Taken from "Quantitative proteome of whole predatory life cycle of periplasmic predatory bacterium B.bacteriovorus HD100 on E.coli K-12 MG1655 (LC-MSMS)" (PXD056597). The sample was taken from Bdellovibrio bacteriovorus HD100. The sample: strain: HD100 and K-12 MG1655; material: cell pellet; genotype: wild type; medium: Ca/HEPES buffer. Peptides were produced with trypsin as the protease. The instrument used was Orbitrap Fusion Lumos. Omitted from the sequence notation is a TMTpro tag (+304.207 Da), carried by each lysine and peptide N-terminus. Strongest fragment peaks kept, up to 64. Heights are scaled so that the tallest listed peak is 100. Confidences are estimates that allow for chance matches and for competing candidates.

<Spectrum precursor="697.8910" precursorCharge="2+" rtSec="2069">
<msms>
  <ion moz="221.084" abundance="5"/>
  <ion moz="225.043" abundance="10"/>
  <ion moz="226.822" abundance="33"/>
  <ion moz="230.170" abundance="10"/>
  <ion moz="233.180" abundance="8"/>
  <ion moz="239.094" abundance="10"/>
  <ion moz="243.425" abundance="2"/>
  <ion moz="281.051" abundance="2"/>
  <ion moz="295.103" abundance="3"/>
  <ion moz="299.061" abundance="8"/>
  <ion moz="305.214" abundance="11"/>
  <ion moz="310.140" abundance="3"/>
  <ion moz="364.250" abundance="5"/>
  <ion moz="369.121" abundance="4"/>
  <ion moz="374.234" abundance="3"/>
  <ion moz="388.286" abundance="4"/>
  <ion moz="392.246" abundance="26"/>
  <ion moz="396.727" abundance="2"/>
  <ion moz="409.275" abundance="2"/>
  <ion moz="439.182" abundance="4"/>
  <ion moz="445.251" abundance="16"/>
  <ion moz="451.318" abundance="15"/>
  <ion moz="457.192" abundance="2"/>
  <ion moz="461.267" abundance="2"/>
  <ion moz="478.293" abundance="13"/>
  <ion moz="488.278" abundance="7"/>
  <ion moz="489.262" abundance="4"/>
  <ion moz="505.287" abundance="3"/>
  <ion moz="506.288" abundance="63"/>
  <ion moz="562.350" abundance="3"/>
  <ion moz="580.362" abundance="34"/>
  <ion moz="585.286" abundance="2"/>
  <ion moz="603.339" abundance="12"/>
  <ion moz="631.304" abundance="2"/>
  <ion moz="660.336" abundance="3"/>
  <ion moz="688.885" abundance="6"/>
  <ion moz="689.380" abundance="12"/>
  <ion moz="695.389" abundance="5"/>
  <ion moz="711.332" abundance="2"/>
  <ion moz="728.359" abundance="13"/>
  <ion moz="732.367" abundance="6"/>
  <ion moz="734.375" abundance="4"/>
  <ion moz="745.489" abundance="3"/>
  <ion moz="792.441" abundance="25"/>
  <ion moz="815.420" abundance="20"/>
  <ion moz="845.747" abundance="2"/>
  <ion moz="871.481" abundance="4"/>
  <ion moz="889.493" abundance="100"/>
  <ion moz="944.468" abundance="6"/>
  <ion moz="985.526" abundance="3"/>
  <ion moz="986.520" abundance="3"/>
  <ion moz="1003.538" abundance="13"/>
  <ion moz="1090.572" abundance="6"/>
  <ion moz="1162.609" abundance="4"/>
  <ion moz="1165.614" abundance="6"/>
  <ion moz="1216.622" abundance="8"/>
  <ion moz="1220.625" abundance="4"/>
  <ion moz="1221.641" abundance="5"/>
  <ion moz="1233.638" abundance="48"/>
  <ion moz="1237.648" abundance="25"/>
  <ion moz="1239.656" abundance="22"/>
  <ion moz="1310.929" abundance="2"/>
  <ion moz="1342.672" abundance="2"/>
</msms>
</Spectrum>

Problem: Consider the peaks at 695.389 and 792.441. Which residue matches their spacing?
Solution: A gap of 97.052 fits proline (P), residue mass 97.053.

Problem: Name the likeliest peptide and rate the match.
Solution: SNPPDEK
Certainty: 99%

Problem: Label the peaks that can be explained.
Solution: y5 889.493; b2 506.288; y2 580.362; b1 392.246; y4 792.441; b5 815.420; y5(2+) 445.251; y1 451.318; a2 478.293; y6 1003.538; b3 603.339; precursor-17(2+) 689.380; tag ion 305.214; b2-18 488.278; precursor-18(2+) 688.885; b6 944.468; y3 695.389; a1 364.250; y5-18 871.481; b2-17 489.262; int. PPDE 439.182; y2-18 562.350; y6-18 985.526; int. PPD 310.140; y4(2+) 396.727